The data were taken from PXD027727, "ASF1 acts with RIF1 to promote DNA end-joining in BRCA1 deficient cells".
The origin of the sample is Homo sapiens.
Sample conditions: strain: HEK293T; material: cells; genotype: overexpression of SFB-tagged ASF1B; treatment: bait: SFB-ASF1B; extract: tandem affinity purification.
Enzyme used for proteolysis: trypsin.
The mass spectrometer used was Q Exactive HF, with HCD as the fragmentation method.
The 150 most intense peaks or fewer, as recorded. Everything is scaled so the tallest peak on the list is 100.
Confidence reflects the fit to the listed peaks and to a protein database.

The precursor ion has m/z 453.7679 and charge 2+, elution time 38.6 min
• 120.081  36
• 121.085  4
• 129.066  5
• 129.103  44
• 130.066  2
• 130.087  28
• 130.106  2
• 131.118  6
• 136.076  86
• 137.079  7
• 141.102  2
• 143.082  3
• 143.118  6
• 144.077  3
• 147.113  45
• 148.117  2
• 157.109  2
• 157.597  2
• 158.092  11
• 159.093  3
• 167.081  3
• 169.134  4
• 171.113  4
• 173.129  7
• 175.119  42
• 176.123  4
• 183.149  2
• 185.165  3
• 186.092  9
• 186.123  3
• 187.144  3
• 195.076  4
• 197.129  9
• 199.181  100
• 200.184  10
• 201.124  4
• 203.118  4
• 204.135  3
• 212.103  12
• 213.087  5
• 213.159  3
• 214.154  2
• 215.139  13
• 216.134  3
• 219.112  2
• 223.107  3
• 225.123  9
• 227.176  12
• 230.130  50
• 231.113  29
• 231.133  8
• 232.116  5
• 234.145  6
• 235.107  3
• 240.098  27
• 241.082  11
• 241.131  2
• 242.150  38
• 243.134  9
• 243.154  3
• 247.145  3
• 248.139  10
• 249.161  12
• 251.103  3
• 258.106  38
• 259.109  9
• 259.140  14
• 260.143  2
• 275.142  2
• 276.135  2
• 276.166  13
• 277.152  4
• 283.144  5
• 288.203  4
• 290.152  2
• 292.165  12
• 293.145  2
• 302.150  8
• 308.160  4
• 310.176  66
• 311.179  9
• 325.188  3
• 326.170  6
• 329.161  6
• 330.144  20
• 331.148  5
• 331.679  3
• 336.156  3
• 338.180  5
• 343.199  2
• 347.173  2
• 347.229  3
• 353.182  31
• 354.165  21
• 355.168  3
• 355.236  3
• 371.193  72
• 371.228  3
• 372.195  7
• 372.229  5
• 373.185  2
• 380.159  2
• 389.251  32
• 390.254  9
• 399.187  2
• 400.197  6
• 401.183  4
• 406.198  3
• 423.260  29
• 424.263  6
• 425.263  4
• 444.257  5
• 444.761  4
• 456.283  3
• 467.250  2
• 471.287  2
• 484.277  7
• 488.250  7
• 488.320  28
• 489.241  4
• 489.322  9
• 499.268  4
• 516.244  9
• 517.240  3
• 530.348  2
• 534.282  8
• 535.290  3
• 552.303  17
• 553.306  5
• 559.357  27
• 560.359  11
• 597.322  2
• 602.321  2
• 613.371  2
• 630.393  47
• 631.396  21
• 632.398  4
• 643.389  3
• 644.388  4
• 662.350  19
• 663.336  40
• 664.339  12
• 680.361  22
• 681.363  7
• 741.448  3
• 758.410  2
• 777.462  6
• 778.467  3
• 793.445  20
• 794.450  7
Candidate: LLQELYK
How sure: confident
Modifications: none
Molecular formula: C43H71N9O12
Mass error: -1.1 ppm
Backbone bonds with an ion: 6 of 6
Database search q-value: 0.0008
Observed mass: 905.521 Da
Stretches of unproven order: none
What each peak is:
m/z 129.103: y1-18
m/z 130.087: y1-17
m/z 130.106: y1-18 iso1
m/z 136.076: imm. Y
m/z 137.079: imm. Y iso1
m/z 147.113: y1
m/z 148.117: y1 iso1
m/z 199.181: a2
m/z 200.184: a2 iso1
m/z 227.176: b2
m/z 292.165: y2-18
m/z 310.176: y2
m/z 311.179: y2 iso1
m/z 331.679: y5-18^2+
m/z 353.182: LQE-18 internal
m/z 355.236: b3
m/z 371.193: LQE internal
m/z 372.195: LQE internal iso1
m/z 406.198: ELY internal
m/z 423.260: y3
m/z 424.263: y3 iso1
m/z 456.283: a4
m/z 467.250: b4-17
m/z 484.277: b4
m/z 552.303: y4
m/z 553.306: y4 iso1
m/z 662.350: y5-18
m/z 663.336: y5-17
m/z 664.339: y5-17 iso1
m/z 680.361: y5
m/z 681.363: y5 iso1
m/z 793.445: y6
m/z 794.450: y6 iso1
Probably co-isolated: QFAAVLTR, charge 2, m/z 453.26; its peaks: y1 175.119, b2 276.135, y2 276.166, b3 347.173, y3 389.251, y4 488.320, y5 559.357, y6 630.393, y7 777.462